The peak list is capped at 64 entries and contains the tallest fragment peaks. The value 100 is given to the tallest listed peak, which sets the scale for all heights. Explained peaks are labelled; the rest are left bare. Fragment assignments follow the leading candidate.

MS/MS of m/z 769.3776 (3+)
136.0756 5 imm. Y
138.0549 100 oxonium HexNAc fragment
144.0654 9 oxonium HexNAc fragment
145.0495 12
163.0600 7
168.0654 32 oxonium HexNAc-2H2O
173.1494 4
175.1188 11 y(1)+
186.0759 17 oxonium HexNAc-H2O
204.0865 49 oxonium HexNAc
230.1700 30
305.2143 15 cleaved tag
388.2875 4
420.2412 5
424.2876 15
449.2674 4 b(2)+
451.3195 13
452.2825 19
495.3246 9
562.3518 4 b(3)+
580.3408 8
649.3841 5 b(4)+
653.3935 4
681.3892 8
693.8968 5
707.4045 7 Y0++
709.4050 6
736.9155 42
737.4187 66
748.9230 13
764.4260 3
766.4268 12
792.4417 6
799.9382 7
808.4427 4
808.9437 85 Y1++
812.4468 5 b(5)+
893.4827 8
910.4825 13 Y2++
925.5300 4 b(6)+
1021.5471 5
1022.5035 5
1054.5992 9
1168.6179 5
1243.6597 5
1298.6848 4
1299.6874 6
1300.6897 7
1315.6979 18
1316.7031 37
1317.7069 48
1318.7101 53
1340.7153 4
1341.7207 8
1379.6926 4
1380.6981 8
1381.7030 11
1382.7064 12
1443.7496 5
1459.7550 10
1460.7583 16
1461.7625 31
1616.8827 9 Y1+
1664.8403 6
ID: [TMTpro]-GSLSYLN[Glycan:HexNAc2Hex3]VTR (prob. 90%)
Chemical formula: C90[13C]7H161N17[15N]2O44
Precursor error: -0.5 ppm
Explained intensity: 37%
Neutral mass: 2305.111 Da

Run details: The analysed material came from Homo sapiens. Enzymatic digestion was performed using trypsin. MS/MS on Orbitrap Exploris 480, fragmentation by HCD.